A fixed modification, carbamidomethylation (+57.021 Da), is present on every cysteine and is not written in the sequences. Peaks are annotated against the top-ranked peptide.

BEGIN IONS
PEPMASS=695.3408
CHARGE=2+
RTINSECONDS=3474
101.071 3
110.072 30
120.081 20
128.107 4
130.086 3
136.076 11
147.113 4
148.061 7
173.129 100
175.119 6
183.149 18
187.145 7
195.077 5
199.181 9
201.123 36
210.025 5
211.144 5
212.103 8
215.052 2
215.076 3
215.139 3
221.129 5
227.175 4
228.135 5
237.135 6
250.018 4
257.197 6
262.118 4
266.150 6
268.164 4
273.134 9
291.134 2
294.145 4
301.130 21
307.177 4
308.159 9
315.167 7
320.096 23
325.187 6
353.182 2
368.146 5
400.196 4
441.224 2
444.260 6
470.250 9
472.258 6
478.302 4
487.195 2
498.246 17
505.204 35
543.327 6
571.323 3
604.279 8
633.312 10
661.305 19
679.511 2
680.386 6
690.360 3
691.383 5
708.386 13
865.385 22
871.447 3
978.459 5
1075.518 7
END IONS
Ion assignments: 110.07 (imm. H); 120.08 (imm. F); 136.08 (imm. Y); 148.06 (y1+); 173.13 (a2+); 183.15 (internal-PL-CO); 201.12 (b2+); 211.14 (internal-PL); 212.10 (internal-NP); 228.14 (internal-IN); 237.14 (internal-VH); 262.12 (internal-GGF); 268.16 (internal-PLG); 273.13 (internal-HY-CO); 301.13 (internal-HY); 315.17 (b3+); 325.19 (internal-INP); 368.15 (y3+); 400.20 (internal-VHY); 441.22 (internal-GFVH); 472.26 (internal-PLGGF); 487.20 (y4-H2O+); 505.20 (y4+); 571.32 (internal-PLGGFV); 604.28 (y5+); 865.39 (y8+); 978.46 (y9+); 1075.52 (y10+)
Peptide candidates:
- SINPLGGFVHYGE (confidence 99%)
Mods: none
Calculated monoisotopic mass: 1388.6725 Da
Mass error: -3.9 ppm
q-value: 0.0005
Cleavage: one end was not made by the enzyme
Residues the ladder does not order: S1-I2, G6-F8, Y11-G12

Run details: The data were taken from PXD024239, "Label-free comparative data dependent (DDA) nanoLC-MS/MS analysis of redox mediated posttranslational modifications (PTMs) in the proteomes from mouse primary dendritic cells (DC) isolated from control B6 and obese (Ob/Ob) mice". Source species: Mus musculus. Digestion was done with trypsin. The spectra were recorded on Q Exactive HF.